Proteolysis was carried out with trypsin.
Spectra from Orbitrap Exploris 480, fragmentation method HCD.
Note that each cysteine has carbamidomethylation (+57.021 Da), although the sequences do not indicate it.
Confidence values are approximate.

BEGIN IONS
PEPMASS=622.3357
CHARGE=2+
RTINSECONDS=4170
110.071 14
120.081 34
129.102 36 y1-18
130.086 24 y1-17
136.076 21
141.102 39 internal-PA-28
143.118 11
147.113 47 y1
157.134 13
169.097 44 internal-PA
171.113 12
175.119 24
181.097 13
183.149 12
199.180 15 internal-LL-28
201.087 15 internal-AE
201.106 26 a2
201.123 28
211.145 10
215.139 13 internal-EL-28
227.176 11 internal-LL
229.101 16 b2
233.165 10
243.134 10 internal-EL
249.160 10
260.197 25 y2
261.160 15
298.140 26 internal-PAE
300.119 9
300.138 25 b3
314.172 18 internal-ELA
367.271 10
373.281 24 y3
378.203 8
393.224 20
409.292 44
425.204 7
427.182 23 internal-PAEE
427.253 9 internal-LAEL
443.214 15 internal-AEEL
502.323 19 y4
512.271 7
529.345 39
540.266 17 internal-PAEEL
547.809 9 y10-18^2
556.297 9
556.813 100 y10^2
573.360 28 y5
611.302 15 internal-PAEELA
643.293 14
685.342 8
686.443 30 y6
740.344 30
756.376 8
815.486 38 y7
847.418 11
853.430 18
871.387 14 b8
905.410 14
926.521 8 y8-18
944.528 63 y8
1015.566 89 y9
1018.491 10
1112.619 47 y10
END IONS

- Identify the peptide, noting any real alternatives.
  MPAEELAELLK, 0.99